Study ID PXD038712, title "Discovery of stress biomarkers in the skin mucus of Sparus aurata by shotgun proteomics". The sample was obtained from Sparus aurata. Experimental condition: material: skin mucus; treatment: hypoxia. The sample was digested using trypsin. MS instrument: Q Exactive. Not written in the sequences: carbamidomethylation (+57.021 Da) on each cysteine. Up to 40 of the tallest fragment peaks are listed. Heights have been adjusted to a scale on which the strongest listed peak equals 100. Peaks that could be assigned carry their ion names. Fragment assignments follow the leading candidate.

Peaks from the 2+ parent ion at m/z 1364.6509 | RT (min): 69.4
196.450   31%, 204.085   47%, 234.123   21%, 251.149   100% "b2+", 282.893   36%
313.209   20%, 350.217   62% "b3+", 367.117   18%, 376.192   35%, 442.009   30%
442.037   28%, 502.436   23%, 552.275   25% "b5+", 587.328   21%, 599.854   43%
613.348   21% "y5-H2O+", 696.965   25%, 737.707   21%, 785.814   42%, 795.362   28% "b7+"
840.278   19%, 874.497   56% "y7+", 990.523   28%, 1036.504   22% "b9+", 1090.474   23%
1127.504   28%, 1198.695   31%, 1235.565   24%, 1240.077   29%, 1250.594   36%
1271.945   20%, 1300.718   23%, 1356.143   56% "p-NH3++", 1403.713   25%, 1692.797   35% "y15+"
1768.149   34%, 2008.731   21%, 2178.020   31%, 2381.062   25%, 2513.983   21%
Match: IHVSDQDLQNSNSSVDDSRLEELK
Estimated probability: 0.90
Formula: C111H182N34O46
Intensity explained: 32%
Order taken from the database: I1-H2, S4-D5, Q6-D7, L8-Q9, N10-D17, S18-K24